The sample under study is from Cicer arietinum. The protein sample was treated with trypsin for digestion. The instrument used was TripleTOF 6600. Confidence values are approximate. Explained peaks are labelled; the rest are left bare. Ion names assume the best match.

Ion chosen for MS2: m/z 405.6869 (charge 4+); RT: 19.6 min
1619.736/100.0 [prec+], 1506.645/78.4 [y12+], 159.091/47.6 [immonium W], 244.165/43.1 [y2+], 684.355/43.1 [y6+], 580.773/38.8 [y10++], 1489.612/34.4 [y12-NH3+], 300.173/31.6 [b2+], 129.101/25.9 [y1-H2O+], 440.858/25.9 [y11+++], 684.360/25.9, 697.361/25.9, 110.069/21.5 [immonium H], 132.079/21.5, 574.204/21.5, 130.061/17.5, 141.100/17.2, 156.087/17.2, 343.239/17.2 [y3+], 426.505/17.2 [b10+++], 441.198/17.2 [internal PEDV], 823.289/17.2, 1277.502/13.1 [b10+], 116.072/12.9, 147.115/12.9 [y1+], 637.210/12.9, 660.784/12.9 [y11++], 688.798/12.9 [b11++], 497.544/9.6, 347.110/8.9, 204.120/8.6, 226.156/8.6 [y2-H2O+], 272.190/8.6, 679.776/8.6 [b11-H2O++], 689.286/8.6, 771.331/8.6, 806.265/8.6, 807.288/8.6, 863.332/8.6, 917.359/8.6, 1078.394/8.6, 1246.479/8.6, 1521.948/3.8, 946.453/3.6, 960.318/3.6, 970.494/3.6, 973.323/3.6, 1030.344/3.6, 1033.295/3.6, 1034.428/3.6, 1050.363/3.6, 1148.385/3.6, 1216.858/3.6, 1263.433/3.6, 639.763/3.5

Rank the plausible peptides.
LWC[+57.0215]SDHHPEDVPK
Confidence in the match: very strong, 99%